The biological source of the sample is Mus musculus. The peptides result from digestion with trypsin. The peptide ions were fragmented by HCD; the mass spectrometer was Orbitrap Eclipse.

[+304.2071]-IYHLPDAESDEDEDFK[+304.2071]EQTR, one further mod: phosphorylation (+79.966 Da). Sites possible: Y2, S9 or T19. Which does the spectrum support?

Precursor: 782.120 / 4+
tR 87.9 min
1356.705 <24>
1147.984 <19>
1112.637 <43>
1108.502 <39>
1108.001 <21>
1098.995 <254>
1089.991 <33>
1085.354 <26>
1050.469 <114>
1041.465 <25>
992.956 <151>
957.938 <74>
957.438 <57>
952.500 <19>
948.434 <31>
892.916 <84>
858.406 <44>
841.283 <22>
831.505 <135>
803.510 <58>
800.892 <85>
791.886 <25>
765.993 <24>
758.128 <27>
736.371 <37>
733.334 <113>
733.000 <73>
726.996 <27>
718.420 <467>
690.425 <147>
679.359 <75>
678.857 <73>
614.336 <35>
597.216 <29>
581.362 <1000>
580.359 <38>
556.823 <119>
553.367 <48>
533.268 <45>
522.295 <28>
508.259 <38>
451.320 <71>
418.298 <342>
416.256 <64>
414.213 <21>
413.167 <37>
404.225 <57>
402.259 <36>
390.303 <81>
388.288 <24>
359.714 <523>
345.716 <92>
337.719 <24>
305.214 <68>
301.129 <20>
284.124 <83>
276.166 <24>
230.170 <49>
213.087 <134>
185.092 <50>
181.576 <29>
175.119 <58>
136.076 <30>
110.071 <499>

S9 accounts for b3(2+) at 359.714, b2 at 581.362 and b3 at 718.420, which Y2 cannot do. Putting the modification on S9 matches y6(2+) at 556.823, y8(2+) at 678.857 and y10(2+) at 800.892; putting it on T19 does not. [+304.2071]-IYHLPDAES[+79.9663]DEDEDFK[+304.2071]EQTR, with S9 as the site.

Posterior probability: 0.99
Assignments: 175.12 (y1 +R), 276.17 (y2 +T), 404.23 (y3 +Q), 533.27 (y4 +E), 1112.64 (y6 +FK[+304.2071]), 556.82 (y6(2+)), 614.34 (y7(2+) +D), 1356.71 (y8 +E), 678.86 (y8(2+)), 736.37 (y9(2+) +D), 800.89 (y10(2+) +E), 858.41 (y11(2+) +D), 1147.98 (y16(2+)), 418.30 (b1 +[+304.2071]-I), 581.36 (b2 +Y), 718.42 (b3 +H), 359.71 (b3(2+)), 831.51 (b4 +L), 416.26 (b4(2+)), 522.30 (b6(2+) +PD), 791.89 (y10-H2O(2+)), 892.92 (y12-H3PO4(2+)), 957.44 (y13-H3PO4(2+)), 992.96 (y14-H3PO4(2+)), 1050.47 (y15-H3PO4(2+)), 1099.00 (y16-H3PO4(2+)), 390.30 (a1), 553.37 (a2), 690.43 (a3), 803.51 (a4), 185.09 (internal PD-CO), 213.09 (internal PD), 284.12 (internal PDA), 301.13 (internal YH), 413.17 (internal PDAE), 414.21 (internal YHL), 110.07 (Imm-H), 136.08 (Imm-Y), 305.21 (cleaved tag), 679.36 (y8(2+) 13C), 957.94 (y13-H3PO4(2+) 13C)